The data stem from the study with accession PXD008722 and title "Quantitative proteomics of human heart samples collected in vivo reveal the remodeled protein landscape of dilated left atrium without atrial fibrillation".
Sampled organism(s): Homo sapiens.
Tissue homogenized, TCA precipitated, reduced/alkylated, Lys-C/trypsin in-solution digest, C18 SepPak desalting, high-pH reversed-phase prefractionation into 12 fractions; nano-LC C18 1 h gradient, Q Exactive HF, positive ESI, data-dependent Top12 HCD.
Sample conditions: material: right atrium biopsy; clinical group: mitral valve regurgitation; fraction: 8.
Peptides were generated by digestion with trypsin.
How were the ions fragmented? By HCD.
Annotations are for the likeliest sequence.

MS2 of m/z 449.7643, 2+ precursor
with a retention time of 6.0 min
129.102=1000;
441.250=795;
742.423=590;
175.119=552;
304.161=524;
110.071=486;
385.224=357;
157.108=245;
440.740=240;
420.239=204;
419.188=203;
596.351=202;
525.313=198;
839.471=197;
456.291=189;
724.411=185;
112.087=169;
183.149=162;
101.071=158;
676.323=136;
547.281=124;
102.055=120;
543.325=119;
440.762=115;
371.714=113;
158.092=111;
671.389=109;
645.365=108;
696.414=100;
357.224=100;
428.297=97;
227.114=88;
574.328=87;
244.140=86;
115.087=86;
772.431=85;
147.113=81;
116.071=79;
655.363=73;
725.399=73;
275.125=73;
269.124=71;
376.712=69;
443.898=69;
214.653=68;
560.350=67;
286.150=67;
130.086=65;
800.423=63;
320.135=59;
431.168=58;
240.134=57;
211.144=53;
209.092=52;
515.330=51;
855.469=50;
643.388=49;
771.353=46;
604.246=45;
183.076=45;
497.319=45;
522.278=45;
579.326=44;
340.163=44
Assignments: 175.119 y1, 574.328 y5, 645.365 y6, 742.423 y7, 371.714 y7²⁺, 525.313 b5, 596.351 b6, 724.411 b7, 157.108 y1-H2O, 158.092 y1-NH3, 286.150 y2-NH3, 725.399 y7-NH3, 579.326 b6-NH3, 497.319 a5, 696.414 a7, 440.762 precursor-H2O²⁺, 441.250 precursor-NH3²⁺, 101.071 imm. Q, 112.087 imm. R-NH3
Suggested sequence: RPASLAQR
Reliability: 99%
Modifications: none; Formula: C37H67N15O11; Mass error: -0.4 ppm; Cleavages seen: 6 of 7; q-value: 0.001; Source protein: GTP-binding protein REM 1 (REM1, O75628); Protein positions: 260-267; Protein's organism: Homo sapiens; Measured neutral mass: 897.514 Da; Order taken from the database: S4-L5